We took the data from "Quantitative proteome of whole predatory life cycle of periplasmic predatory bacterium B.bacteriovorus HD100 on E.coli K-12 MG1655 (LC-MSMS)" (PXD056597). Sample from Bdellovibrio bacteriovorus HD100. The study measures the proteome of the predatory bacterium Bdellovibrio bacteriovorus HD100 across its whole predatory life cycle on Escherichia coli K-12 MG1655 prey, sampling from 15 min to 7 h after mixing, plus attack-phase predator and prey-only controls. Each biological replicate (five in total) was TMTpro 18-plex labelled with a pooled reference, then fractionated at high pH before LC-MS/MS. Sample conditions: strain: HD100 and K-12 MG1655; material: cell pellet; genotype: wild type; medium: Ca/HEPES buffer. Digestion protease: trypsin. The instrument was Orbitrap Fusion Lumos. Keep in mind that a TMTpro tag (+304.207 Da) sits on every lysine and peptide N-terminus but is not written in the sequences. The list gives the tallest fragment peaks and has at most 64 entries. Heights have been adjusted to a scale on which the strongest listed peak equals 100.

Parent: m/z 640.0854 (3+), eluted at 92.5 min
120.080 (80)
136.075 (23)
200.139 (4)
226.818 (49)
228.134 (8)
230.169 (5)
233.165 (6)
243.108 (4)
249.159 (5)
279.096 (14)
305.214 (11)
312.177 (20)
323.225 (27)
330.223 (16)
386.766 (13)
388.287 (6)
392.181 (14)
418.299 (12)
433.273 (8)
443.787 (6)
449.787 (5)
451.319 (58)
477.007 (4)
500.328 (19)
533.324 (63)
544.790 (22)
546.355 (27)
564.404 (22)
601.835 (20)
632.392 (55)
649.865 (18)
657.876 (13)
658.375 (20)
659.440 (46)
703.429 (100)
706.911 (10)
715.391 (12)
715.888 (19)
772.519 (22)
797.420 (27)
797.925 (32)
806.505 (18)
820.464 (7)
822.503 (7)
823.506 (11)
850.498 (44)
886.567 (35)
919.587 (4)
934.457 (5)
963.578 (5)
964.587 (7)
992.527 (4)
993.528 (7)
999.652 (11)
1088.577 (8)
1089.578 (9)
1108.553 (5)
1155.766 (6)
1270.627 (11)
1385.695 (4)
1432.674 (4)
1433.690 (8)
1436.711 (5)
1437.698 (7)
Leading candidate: QILINLLGNAIK
Certainty: very likely
Formula: C76[13C]14H158N18[15N]4O22
Error: +3.7 ppm
Cleavages seen: 9 of 11
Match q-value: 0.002
Protein match: Sensory/regulatory protein RpfC (Bd3430, Q6MHV5)
Protein's organism: Bdellovibrio bacteriovorus
Measured neutral mass: 1917.234 Da
Order not fixed by the main ion series: G8-A10
Identified fragments:
* 243.108 = internal GNA
* 305.214 = tag ion
* 433.273 = b1
* 451.319 = y1
* 546.355 = b2
* 564.404 = y2
* 659.440 = b3
* 772.519 = b4
* 806.505 = y5
* 886.567 = b5
* 919.587 = y6
* 999.652 = b6